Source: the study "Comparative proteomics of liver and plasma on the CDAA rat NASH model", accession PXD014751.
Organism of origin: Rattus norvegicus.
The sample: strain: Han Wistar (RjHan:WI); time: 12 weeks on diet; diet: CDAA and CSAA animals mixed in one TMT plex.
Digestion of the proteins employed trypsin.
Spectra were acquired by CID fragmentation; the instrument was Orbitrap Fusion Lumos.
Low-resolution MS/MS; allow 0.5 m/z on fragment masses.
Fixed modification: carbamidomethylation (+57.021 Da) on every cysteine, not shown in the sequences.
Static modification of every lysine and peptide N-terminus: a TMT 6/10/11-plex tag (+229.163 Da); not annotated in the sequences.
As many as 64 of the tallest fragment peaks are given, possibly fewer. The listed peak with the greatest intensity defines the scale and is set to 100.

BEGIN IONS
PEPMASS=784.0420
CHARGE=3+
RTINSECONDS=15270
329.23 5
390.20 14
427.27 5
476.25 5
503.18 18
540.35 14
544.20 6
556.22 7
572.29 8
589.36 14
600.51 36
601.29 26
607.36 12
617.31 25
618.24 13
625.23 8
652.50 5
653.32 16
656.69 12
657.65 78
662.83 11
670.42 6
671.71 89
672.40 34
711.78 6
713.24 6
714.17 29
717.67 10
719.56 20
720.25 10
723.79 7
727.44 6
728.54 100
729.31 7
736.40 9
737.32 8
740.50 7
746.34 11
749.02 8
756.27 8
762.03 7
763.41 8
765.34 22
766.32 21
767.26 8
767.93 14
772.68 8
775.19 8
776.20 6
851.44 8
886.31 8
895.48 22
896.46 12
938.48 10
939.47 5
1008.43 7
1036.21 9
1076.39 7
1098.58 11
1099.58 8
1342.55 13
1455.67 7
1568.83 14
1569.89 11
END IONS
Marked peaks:
ion	m/z
y4	556.22
y7 +IPE	895.48
y8 +L	1008.43
b1 +V	329.23
b2 +F	476.25
b3 +I	589.36
b4 +M(ox)	736.40
b5 +D	851.44
b6 +S	938.48
b7 +C	1098.58
b8 2+ +D	607.36
b9 +E	1342.55
b9 2+	671.71
b10 +L	1455.67
b10 2+	728.54
b11 +I	1568.83
b15 2+	1036.21
y6-NH3	765.34
b9-H2O 2+	662.83
b10-H2O 2+	719.56
y7 13C	896.46
b6 13C	939.47
b7 13C	1099.58
b11 13C	1569.89
Top hit: VFIM(ox)DSCDELIPEYLNF
Reliability: very likely, 90%
Other possibilities: none found
Chemical formula: C104[13C]4H161N20[15N]O33S2 | Monoisotopic mass: 2349.1112 Da | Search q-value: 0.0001 | Observed mass: 2349.104 Da | Cleavage: one end was not made by the enzyme